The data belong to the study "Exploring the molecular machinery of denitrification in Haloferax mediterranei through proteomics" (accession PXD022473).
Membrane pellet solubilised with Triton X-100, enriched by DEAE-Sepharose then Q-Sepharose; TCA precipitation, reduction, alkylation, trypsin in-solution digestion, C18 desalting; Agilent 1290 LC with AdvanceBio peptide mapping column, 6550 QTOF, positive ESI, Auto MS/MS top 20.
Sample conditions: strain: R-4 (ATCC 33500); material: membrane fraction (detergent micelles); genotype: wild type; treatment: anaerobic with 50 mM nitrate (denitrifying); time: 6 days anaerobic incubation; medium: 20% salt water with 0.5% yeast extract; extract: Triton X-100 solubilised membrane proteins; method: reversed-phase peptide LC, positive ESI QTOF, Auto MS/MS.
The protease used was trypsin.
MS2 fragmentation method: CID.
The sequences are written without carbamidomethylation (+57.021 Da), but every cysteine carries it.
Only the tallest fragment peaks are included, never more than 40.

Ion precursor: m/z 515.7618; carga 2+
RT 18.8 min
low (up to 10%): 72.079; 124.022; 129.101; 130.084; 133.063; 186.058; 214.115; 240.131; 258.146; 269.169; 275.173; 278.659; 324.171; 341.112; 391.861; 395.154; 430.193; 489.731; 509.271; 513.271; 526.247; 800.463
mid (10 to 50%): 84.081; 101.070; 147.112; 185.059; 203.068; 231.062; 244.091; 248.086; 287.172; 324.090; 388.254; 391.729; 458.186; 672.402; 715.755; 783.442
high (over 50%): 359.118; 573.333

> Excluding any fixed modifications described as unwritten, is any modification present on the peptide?
Modifications to report: none.

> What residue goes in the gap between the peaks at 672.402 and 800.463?
Taking the difference yields 128.061, in agreement with glutamine (Q), residue mass 128.059.

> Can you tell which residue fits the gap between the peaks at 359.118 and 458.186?
Subtraction gives 99.068, which matches the residue mass of valine (V) (99.068).

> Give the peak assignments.
573.333: y6 | 359.118: b3 | 101.070: immonium Q | 672.402: y7 | 147.112: y1 | 458.186: b4 | 231.062: b2 | 203.068: a2 | 84.081: immonium K-NH3 | 287.172: y6++ | 388.254: y3 | 244.091: internal DQ | 129.101: y1-H2O | 341.112: b3-H2O | 275.173: y2 | 72.079: immonium V | 278.659: y6-NH3++ | 430.193: a4 | 800.463: y8 | 258.146: y2-NH3

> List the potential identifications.
DDQVGGAIQK
Certainty: 0.99

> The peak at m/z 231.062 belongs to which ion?
Peak at m/z 231.062, assigned b2: the first 2 residues (DD), charge 1+.

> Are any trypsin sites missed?
It has none.

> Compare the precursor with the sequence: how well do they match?
Error 0.0 ppm vs. calculated m/z 515.7618.

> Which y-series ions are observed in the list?
y1, y2, y3, y6, y7 and y8.